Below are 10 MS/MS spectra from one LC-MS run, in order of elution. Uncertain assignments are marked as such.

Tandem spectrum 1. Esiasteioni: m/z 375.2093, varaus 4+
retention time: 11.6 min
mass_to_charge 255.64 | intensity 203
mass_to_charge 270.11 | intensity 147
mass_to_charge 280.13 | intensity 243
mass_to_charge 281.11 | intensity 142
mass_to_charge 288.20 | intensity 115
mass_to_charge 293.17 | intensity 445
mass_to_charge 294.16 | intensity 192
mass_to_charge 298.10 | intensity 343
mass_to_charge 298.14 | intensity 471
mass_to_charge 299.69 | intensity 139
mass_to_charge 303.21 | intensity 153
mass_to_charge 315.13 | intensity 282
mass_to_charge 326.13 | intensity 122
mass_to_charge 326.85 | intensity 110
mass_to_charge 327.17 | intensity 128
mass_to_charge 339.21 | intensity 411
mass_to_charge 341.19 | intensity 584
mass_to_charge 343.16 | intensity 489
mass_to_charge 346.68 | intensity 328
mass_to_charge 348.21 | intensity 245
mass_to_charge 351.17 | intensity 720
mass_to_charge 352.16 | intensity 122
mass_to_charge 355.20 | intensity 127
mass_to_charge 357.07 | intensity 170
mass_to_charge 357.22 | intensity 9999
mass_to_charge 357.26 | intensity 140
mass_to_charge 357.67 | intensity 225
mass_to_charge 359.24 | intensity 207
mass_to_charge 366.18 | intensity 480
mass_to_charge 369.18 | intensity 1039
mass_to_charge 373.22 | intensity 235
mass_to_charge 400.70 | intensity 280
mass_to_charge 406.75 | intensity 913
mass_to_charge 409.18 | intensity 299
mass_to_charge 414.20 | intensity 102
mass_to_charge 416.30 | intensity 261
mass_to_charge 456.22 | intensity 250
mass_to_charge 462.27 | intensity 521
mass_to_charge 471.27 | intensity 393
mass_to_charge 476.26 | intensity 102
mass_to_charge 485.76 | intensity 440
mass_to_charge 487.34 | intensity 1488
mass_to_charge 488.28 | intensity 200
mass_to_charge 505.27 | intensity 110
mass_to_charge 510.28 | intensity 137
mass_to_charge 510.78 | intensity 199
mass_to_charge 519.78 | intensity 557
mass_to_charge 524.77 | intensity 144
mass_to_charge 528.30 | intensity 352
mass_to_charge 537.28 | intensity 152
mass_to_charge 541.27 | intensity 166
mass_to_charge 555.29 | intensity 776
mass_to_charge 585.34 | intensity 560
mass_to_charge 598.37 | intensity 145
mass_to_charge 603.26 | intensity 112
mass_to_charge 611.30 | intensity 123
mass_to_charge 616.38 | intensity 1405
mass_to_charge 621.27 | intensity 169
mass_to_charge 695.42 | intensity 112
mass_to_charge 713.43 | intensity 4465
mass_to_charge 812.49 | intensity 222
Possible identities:
1. GKTLQGLEENRPR, fairly confident
Labelled peaks:
400.70,y6++
485.76,y8++
585.34,b6
293.17,b6++
327.17,y5-H2O++
541.27,y9-NH3++

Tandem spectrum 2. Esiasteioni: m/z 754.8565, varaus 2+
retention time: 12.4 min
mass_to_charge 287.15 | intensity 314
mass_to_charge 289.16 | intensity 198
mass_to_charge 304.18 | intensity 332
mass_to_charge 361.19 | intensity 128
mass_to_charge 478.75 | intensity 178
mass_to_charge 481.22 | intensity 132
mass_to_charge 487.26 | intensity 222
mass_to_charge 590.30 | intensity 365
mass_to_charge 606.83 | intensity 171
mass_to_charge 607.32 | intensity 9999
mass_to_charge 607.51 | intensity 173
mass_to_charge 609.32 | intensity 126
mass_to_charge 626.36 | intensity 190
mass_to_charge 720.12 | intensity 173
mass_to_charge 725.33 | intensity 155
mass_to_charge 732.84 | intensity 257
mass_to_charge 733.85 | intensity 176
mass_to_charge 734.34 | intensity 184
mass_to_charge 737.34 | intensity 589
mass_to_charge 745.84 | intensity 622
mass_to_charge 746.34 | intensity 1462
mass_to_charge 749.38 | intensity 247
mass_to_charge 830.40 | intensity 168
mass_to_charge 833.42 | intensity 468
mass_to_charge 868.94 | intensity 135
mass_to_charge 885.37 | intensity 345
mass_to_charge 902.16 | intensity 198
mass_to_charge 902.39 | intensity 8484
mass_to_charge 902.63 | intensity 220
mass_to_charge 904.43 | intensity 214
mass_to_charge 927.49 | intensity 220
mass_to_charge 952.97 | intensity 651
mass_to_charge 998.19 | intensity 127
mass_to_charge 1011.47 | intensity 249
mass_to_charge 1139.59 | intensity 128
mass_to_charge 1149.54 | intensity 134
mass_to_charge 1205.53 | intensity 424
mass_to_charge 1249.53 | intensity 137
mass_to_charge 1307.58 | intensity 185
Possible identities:
1. FRGHSMADPATYR, fairly confident
Labelled peaks:
607.32,y5
1011.47,y9
1205.53,y11
304.18,b2
361.19,b3
902.39,b8
590.30,y5-NH3
287.15,b2-NH3
481.22,b4-NH3
885.37,b8-NH3
745.84,p-H2O++
746.34,p-NH3++

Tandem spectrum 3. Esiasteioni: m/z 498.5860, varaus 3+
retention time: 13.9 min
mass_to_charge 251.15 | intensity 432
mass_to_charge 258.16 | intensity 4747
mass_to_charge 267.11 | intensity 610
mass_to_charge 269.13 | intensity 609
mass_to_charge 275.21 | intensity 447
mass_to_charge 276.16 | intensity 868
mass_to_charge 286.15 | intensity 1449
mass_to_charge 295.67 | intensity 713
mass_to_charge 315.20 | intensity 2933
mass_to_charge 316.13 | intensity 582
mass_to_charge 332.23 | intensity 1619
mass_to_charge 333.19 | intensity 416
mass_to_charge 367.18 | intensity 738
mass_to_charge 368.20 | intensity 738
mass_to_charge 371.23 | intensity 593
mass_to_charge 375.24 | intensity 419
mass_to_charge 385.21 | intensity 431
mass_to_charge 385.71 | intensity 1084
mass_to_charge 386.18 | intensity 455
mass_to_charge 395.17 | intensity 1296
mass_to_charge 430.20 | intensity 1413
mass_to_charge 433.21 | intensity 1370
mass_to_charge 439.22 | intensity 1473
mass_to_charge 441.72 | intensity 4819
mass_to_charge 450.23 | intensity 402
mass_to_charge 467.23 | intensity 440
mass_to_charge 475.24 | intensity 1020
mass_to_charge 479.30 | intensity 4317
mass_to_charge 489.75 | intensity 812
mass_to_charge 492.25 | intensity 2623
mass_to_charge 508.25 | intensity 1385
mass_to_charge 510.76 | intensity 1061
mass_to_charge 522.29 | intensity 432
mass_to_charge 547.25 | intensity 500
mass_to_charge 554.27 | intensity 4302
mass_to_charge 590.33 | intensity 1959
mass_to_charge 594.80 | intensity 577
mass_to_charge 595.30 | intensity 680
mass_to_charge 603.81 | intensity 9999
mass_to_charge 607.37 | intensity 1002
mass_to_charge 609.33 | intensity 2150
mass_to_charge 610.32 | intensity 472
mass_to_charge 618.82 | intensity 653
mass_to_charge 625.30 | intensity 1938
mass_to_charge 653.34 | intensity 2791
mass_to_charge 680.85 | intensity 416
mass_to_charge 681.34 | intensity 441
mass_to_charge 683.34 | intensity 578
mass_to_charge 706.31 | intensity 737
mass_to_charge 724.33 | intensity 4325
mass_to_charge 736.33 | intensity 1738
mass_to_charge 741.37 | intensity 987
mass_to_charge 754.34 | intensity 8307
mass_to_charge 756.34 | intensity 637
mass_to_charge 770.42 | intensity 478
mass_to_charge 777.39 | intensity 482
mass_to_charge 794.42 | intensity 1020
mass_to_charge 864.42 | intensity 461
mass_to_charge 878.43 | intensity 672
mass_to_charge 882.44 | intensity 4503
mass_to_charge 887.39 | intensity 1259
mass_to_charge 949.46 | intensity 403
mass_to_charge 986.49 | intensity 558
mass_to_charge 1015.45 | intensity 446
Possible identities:
1. GAEHITDYQFGKK, confident
Labelled peaks:
275.21,y2
332.23,y3
479.30,y4
607.37,y5
770.42,y6
385.71,y6++
986.49,y8
618.82,y10++
683.34,y11++
395.17,b4
508.25,b5
724.33,b7
887.39,b8
1015.45,b9
315.20,y3-NH3
590.33,y5-NH3
295.67,y5-NH3++
706.31,b7-H2O
467.23,HITD internal

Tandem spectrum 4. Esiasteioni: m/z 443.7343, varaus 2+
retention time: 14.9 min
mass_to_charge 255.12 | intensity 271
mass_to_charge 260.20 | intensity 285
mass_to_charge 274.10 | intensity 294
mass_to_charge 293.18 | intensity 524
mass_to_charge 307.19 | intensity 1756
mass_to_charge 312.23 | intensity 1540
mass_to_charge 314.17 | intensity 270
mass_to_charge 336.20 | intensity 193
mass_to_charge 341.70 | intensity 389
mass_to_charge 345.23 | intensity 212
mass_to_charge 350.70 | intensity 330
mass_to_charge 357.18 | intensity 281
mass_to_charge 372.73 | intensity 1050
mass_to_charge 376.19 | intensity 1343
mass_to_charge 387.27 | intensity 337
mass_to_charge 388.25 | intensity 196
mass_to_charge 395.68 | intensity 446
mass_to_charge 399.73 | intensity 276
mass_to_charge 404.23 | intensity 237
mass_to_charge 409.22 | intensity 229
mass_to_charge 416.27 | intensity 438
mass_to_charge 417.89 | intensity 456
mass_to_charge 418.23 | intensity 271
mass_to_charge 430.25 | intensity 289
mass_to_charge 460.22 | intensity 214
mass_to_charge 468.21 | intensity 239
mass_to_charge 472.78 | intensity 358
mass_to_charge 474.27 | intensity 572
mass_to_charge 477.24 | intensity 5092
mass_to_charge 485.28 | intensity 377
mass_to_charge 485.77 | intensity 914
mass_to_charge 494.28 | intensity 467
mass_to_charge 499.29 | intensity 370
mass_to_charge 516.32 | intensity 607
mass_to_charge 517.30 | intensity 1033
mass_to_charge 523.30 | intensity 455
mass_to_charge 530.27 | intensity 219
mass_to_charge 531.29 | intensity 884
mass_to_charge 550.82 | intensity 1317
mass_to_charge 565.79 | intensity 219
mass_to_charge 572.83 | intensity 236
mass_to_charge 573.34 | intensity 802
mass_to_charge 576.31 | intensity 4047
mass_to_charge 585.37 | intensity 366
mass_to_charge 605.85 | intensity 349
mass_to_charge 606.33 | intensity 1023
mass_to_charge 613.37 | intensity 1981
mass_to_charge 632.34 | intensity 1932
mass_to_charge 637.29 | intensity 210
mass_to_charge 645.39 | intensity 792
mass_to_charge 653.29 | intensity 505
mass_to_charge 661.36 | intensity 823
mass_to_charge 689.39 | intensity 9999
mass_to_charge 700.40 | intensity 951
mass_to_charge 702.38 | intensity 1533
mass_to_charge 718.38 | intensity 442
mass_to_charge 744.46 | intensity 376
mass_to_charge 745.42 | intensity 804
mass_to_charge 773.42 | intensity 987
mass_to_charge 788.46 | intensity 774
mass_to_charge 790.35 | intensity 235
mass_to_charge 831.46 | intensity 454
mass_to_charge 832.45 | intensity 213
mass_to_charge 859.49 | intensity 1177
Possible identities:
1. DASPEVLR, fairly confident
Labelled peaks:
387.27,y3
516.32,y4
613.37,y5
307.19,y5++
700.40,y6
350.70,y6++
274.10,b3
499.29,y4-NH3
341.70,y6-H2O++

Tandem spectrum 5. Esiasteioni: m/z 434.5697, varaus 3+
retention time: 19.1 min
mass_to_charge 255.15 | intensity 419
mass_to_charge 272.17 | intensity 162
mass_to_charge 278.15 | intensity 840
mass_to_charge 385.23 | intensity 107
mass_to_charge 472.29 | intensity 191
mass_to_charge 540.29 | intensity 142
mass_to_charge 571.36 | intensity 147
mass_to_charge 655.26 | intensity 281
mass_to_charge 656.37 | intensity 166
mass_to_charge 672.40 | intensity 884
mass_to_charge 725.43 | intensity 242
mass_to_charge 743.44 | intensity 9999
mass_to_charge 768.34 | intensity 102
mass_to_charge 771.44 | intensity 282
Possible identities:
1. ATPVTAEELATAK, tentative
Labelled peaks: no ion series assigned

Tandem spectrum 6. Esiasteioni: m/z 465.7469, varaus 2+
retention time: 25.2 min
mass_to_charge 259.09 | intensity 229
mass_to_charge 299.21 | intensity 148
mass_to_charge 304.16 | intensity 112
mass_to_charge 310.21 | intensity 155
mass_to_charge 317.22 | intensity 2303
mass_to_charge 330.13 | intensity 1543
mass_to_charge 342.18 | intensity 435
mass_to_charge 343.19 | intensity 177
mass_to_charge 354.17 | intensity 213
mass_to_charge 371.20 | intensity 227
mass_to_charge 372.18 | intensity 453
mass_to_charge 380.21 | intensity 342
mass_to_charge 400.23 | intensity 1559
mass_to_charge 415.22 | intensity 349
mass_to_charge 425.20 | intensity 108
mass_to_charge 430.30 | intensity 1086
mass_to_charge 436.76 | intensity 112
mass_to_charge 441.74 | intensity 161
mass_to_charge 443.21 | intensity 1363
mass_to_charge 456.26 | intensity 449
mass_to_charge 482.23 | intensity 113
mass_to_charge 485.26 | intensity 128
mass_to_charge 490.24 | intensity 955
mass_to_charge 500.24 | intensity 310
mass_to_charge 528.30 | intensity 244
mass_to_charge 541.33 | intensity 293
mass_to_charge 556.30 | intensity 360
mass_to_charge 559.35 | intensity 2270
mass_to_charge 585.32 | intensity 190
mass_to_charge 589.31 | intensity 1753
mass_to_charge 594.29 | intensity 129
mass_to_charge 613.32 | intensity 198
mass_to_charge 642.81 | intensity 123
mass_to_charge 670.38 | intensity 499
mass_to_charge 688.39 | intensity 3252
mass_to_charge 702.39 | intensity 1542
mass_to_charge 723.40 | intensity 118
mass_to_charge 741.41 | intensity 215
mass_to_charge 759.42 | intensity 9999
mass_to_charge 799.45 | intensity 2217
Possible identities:
1. MPLVWER, confident
Labelled peaks:
304.16,y2
490.24,y3
589.31,y4
702.39,y5
799.45,y6
400.23,y6++
342.18,b3
310.21,PLV internal
Probably mixed in: GLAEEILGK [z=2] - y3 317.22, y4 430.30, b5 500.24, y5 559.35, b6 613.32, y6 688.39, y7 759.42

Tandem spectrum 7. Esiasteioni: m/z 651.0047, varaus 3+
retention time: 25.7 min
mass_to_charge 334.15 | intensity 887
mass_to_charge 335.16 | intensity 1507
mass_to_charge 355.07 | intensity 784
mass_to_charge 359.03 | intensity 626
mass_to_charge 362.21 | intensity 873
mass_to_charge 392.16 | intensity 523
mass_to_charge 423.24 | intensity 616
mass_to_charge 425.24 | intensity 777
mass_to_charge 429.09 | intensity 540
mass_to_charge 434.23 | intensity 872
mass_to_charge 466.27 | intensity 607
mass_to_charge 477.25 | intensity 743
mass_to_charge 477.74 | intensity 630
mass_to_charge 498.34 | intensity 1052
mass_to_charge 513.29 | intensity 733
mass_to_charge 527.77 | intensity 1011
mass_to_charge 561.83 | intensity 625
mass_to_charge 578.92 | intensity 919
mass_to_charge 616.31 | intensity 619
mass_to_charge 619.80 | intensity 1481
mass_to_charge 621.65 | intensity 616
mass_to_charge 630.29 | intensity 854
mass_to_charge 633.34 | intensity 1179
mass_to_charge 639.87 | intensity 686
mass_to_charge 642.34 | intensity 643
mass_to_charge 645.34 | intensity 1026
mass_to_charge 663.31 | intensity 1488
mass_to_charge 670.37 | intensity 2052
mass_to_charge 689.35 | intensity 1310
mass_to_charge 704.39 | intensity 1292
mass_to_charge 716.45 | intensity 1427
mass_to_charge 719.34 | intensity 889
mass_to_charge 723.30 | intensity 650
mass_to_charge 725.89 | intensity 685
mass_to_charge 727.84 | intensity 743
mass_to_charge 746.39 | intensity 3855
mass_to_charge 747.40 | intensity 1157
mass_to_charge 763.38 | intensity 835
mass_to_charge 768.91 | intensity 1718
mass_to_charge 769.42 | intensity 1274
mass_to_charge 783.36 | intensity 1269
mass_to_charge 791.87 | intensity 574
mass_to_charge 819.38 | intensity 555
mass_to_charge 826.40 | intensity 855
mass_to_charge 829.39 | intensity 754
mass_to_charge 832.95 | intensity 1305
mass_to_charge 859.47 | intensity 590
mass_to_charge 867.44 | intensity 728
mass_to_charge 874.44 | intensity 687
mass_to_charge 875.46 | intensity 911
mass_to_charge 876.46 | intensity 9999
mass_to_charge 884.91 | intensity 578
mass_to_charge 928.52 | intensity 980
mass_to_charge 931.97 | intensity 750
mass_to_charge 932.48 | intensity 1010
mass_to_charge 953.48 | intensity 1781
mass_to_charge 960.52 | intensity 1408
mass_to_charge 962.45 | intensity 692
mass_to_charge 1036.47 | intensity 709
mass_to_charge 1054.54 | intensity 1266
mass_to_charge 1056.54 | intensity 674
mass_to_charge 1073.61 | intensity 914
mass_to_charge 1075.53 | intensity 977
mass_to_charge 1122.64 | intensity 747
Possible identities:
1. AQSQEERPPPDFAPLLR, confident
Labelled peaks:
498.34,y4
716.45,y6
928.52,y8
513.29,y9++
1122.64,y10
561.83,y10++
639.87,y11++
704.39,y12++
768.91,y13++
832.95,y14++
876.46,y15++
829.39,b7
867.44,y15-H2O++
931.97,y16-NH3++
645.34,p-NH3+++
932.48,y16-NH3++ isotope

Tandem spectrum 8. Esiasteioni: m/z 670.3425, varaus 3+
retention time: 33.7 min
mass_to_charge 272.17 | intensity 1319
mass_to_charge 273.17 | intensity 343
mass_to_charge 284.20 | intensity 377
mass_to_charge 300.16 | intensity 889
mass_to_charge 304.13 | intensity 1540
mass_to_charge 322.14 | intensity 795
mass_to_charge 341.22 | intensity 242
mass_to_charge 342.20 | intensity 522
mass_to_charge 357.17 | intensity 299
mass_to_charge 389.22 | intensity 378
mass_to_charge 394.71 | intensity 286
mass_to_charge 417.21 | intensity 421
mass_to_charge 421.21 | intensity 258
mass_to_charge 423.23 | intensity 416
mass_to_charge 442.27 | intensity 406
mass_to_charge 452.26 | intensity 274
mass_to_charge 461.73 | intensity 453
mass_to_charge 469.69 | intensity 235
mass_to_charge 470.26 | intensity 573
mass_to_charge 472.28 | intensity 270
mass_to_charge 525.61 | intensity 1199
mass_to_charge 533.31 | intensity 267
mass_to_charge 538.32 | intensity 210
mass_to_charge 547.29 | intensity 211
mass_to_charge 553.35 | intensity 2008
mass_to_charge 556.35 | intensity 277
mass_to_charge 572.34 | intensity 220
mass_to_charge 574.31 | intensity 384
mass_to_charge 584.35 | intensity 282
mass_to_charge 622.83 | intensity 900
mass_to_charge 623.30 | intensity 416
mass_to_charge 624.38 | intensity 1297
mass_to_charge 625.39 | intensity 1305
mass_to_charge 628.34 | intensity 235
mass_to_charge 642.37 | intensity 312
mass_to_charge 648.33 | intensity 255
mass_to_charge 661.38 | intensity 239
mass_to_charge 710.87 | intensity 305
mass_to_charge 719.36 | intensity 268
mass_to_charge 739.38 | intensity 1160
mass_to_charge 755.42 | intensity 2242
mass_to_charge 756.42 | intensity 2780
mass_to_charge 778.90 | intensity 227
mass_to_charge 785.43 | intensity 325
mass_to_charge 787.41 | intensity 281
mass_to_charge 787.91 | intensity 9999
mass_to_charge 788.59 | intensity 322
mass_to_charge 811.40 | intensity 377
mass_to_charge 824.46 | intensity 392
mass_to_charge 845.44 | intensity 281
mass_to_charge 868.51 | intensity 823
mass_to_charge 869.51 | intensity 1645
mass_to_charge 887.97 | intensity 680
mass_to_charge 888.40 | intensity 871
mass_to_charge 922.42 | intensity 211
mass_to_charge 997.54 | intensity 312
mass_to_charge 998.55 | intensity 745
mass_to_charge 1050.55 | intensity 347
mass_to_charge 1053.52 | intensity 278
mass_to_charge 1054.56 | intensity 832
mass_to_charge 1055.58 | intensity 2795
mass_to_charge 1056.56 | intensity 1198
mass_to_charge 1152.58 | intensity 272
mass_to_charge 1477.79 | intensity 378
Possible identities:
1. SFSLPPLDVLEYDKTER, confident
Labelled peaks:
533.31,y4
648.33,y5
811.40,y6
1053.52,y8
1152.58,y9
739.38,y12++
787.91,y13++
887.97,y15++
322.14,b3
922.42,y7-H2O
778.90,y13-H2O++
304.13,b3-H2O
417.21,b4-H2O
342.20,VLE internal
423.23,PPLD internal
Probably mixed in: GLIGEIMAPAIPR [z=2] - y2 272.17, b3 284.20, b4 341.22, b5 470.26, y5 553.35, y6 624.38, y7 755.42, b8 785.43, y8 868.51, y9 997.54

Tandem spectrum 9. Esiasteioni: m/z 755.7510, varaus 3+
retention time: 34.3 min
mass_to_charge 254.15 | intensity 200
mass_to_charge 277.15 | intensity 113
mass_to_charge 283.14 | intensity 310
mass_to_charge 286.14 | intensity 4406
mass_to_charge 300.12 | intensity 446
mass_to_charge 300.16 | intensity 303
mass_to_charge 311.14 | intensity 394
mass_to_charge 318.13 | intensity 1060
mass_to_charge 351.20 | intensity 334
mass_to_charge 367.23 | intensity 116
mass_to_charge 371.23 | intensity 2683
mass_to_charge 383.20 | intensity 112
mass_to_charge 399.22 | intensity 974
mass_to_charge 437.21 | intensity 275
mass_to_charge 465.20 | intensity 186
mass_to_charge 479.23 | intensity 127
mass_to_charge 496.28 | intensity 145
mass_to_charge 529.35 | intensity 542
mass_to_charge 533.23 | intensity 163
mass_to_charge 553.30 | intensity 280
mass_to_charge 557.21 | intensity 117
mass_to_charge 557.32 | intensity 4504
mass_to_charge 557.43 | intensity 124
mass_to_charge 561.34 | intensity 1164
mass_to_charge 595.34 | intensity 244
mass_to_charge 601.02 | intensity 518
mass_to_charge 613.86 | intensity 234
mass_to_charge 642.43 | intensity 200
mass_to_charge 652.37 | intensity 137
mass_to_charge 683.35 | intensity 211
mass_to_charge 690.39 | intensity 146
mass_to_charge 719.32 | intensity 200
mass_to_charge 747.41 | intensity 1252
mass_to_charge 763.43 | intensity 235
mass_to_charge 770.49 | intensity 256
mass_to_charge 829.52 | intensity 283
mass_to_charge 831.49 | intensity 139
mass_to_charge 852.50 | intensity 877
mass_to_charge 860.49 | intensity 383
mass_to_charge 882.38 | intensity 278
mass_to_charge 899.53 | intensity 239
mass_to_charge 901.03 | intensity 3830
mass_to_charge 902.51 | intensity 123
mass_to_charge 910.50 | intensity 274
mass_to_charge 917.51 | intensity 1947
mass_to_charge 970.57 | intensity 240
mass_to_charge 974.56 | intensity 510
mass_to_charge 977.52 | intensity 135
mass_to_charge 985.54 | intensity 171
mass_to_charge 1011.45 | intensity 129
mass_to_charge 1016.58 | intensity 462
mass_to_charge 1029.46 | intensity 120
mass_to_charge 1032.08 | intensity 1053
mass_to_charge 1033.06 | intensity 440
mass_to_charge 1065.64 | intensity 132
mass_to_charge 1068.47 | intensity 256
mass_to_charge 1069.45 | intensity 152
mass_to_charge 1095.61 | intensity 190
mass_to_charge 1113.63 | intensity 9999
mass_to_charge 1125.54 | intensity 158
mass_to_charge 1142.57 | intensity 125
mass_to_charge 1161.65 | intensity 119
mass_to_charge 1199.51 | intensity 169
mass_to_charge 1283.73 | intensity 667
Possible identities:
1. TTDFPPARPGGVVAEQLGALLR, fairly confident
Labelled peaks:
529.35,y5
642.43,y6
770.49,y7
899.53,y8
970.57,y9
852.50,y17++
901.03,y18++
974.56,y19++
1032.08,y20++
318.13,b3
465.20,b4
300.12,b3-H2O
437.21,a4
300.16,VAE internal
399.22,VVAE internal

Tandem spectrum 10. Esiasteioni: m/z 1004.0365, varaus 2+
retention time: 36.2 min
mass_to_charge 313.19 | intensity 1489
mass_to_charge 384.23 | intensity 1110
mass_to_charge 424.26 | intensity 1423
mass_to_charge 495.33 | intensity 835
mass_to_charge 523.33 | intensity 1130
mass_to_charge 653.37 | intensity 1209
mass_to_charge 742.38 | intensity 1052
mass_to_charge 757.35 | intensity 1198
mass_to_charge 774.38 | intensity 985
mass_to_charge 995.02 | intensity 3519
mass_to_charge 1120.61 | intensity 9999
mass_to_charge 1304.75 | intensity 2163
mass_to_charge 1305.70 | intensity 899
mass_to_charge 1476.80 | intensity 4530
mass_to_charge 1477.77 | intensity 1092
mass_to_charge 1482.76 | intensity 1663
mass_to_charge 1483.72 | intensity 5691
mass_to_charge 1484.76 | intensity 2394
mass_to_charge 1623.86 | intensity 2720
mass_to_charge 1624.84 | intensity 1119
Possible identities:
1. QALAFGDALPELQHVLER, fairly confident
Labelled peaks:
653.37,y5
1120.61,y9
1304.75,y11
1476.80,y13
1623.86,y14
313.19,b3
384.23,b4
774.38,b8
757.35,b8-NH3
995.02,p-H2O++

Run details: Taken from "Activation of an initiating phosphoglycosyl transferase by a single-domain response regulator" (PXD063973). The origin of the sample is Myxococcus xanthus DK 1622. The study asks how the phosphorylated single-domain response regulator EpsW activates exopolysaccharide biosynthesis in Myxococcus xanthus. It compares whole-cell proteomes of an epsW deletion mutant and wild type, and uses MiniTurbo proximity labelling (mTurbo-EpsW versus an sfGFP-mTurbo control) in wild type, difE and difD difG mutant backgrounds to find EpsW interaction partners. Digested with trypsin. Acquisition: HCD on Orbitrap Exploris 480.